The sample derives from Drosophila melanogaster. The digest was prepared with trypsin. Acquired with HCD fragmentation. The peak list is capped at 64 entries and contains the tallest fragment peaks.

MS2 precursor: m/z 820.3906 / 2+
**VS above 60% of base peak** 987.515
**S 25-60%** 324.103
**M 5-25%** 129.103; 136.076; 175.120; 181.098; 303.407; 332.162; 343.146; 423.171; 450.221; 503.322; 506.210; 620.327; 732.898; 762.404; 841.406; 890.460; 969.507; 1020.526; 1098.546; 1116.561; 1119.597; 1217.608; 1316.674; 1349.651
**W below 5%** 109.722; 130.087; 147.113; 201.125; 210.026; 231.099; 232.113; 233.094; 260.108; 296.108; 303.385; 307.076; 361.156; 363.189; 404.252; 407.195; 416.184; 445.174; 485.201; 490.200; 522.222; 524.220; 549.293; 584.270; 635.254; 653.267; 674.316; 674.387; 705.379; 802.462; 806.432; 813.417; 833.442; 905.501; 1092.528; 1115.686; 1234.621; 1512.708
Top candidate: YC[Carbamidomethyl]VTEPGAGSDVSGIK
Probability correct: 0.99
Intensity explained: 65%
Bond coverage: 11 of 15
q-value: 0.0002
Measured neutral mass: 1638.767 Da
Order not shown by the fragments: Y1-C2, S10-D11, S13-I15
Peak labels: 987.515 y11 | 324.103 b2 | 1217.608 y13 | 129.103 y1-H2O | 136.076 Imm-Y | 1316.674 y14 | 1116.561 y12 | 423.171 b3 | 762.404 y8 | 890.460 y10 | 503.322 y5 | 506.210 b4-H2O | 1098.546 y12-H2O | 343.146 internal C[Carbamidomethyl]VT-H2O | 969.507 y11-H2O | 404.252 y4 | 260.108 internal C[Carbamidomethyl]V | 296.108 a2 | 490.200 internal C[Carbamidomethyl]VTE | 524.220 b4 | 635.254 b5-H2O | 147.113 y1 | 232.113 internal C[Carbamidomethyl]V-CO | 485.201 internal PGAGSD | 833.442 y9 | 653.267 b5 | 361.156 internal C[Carbamidomethyl]VT | 130.087 y1-NH3 | 201.125 internal VT | 231.099 internal TE | 705.379 y7